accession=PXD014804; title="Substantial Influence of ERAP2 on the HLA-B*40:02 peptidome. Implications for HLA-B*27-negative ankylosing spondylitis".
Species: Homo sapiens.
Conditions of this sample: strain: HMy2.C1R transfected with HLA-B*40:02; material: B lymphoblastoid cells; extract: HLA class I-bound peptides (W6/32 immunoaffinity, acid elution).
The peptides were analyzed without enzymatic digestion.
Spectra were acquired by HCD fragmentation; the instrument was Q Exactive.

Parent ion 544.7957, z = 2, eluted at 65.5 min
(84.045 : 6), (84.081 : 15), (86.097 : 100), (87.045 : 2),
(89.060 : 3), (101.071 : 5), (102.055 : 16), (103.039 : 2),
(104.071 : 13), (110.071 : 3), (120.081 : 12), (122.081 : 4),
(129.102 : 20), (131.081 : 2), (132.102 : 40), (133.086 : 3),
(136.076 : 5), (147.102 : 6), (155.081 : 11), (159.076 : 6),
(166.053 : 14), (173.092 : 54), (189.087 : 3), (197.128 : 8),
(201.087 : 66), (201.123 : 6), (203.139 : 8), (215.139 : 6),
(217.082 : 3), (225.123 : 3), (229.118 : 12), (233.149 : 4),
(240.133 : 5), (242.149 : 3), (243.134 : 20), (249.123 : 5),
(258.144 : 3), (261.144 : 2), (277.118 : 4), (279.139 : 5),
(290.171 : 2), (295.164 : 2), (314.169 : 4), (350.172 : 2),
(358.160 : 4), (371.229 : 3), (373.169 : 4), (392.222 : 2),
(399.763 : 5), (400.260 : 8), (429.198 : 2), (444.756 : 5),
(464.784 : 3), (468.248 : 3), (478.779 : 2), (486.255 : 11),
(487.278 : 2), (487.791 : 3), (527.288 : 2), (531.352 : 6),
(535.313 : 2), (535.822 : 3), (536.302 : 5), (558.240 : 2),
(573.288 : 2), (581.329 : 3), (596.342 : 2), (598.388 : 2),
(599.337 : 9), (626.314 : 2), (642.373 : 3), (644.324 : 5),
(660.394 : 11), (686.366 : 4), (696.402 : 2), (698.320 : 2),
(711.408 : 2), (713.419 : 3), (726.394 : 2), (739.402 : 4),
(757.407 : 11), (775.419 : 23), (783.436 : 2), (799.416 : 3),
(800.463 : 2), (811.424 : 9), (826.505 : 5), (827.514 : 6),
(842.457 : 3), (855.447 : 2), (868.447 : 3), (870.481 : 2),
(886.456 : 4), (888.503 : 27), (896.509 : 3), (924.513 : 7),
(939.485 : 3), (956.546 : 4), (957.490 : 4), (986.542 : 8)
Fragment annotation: 132.102 is y1 +L, 203.139 is y2 +A, 290.171 is y3 +S, 531.352 is y5 +KI, 660.394 is y6 +E, 775.419 is y7 +D, 888.503 is y8 +L, 444.756 is y8^2, 201.087 is b2 +AE, 314.169 is b3 +L, 429.198 is b4 +D, 558.240 is b5 +E, 799.416 is b7 +KI, 886.456 is b8 +S, 957.490 is b9 +A, 757.407 is y7-18, 868.447 is b8-18, 939.485 is b9-18, 173.092 is a2, 131.081 is int(SA-28), 159.076 is int(SA), 201.123 is int(IS), 215.139 is int(EL-28), 225.123 is int(EL-18), 229.118 is int(LD), 240.133 is int(EK-18), 243.134 is int(EL), 258.144 is int(EK), 358.160 is int(ELD), 371.229 is int(EKI), 373.169 is int(DEK), 486.255 is int(LDEK), 84.045 is imm E-18, 84.081 is imm K-17, 86.097 is imm L/I, 102.055 is imm E
Plausible peptides:
#1 AELDEKISAL (confidence 0.99)
Modifications: none
Molecular formula: C47H81N11O18
Precursor error: +0.7 ppm
Explained intensity: 64%
Bonds covered: 7 of 9
From protein: MAP3K12-binding inhibitory protein 1 (MBIP, Q9NS73)
Residues: 315-324
Species: Homo sapiens
Order not shown by the fragments: A1-E2, K6-I7